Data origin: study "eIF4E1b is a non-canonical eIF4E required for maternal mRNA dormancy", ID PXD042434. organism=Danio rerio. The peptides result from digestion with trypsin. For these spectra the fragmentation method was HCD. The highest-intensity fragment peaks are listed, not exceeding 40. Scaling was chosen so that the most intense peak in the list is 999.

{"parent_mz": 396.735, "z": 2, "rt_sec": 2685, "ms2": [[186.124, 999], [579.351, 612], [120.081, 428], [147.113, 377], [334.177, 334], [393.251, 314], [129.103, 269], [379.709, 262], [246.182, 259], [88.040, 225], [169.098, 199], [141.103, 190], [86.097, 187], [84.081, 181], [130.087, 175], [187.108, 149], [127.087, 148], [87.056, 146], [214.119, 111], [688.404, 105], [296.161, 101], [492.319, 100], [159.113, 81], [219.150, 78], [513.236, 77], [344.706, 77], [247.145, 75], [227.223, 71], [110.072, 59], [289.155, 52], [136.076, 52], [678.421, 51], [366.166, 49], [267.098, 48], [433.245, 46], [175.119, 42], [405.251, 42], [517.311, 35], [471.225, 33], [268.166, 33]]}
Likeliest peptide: NVSVFVK, probability 0.99
Elemental formula: C37H61N9O10
Calculated monoisotopic mass: 791.4541 Da
Bond coverage: 6 of 6
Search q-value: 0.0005
Organism: Danio rerio
Observed mass: 791.455 Da
Fragment matches: 147.11 [y1], 246.18 [y2], 393.25 [y3], 492.32 [y4], 579.35 [y5], 678.42 [y6], 214.12 [b2], 129.10 [y1-18], 130.09 [y1-17], 87.06 [a1], 186.12 [a2], 159.11 [int VS-28], 169.10 [int VS-18], 187.11 [int VS], 219.15 [int VF-28], 247.15 [int VF], 334.18 [int SVF], 433.25 [int VSVF], 84.08 [imm K-17], 120.08 [imm F]